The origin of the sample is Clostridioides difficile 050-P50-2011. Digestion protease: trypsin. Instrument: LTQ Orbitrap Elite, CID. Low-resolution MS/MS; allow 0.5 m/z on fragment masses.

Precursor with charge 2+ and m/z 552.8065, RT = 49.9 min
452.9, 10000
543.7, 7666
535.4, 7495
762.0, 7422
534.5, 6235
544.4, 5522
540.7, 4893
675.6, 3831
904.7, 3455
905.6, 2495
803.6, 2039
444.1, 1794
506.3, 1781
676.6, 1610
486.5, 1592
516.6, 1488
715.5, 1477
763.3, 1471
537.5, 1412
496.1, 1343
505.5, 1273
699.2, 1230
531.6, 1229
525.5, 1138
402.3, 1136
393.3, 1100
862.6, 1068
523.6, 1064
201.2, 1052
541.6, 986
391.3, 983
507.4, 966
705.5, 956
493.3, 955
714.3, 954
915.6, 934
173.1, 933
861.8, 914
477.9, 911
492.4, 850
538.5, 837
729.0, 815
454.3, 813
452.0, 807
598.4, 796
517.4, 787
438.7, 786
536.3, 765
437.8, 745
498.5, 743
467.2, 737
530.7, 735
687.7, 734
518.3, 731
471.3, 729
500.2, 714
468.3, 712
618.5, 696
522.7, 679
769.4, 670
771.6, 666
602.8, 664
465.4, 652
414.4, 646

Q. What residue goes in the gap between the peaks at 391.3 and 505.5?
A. Measured gap 114.2 versus residue mass 114.0: a match to asparagine (N).

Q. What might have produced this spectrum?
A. SITQGLNFPK, firm

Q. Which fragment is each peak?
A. 173.1 a2, 201.2 b2, 391.3 y3, 402.3 a4 or y7²⁺, 452.9 y8²⁺, 505.5 y4, 543.7 prec-H2O²⁺, 618.5 y5, 675.6 y6, 676.6 y6 iso1, 714.3 b7, 803.6 y7, 861.8 b8, 904.7 y8, 905.6 y8 iso1

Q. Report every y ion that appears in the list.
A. y3, y4, y5, y6, y7 and y8.

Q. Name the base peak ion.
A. The peak at m/z 452.9 is assigned to y8²⁺, which represents the last 8 residues (TQGLNFPK), charge 2+.